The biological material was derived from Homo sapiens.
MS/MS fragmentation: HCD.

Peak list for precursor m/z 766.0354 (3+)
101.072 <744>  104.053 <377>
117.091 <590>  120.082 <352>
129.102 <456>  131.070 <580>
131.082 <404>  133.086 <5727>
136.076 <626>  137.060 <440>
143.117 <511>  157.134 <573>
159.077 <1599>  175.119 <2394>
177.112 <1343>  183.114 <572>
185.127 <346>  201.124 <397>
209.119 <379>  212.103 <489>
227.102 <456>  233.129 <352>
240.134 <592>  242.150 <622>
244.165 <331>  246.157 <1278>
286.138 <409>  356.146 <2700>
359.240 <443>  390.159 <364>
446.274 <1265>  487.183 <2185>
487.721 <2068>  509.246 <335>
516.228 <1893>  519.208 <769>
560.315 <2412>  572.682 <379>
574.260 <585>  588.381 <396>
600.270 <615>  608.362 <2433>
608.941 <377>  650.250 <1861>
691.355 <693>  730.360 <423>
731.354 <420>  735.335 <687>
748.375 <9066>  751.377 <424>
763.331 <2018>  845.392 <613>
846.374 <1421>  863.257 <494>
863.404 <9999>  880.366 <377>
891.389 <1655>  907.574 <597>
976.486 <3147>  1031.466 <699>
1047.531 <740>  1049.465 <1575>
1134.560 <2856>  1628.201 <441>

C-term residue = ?
Arginine, R.

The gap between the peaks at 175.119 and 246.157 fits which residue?
The gap is 71.038, which matches alanine (A), residue mass 71.037.

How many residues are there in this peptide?
A total of 21 residues.

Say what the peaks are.
175.119 -> y1 | 246.157 -> y2 | 359.240 -> y3 | 446.274 -> y4 | 560.315 -> y5 | 691.355 -> y6 | 748.375 -> y7 | 863.404 -> y8 | 976.486 -> y9 | 1047.531 -> y10 | 1134.560 -> y11 | 519.208 -> b4 | 650.250 -> b5 | 763.331 -> b6 | 891.389 -> b7 | 1049.465 -> b9 | 730.360 -> y7-H2O | 731.354 -> y7-NH3 | 845.392 -> y8-H2O | 846.374 -> y8-NH3 | 233.129 -> a2 | 735.335 -> a6 | 131.082 -> int TG-CO | 157.134 -> int AI-CO | 159.077 -> int TG | 183.114 -> int IS-H2O | 185.127 -> int AI | 201.124 -> int IS | 227.102 -> int PE | 242.150 -> int IQ | 286.138 -> int IDG | 356.146 -> int PEE | 487.183 -> int PEEM | 600.270 -> int PEEMI | 101.072 -> immonium Q | 104.053 -> immonium M | 136.076 -> immonium Y

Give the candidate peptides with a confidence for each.
1) YPEEMIQTGISAIDGMNSIAR (99%)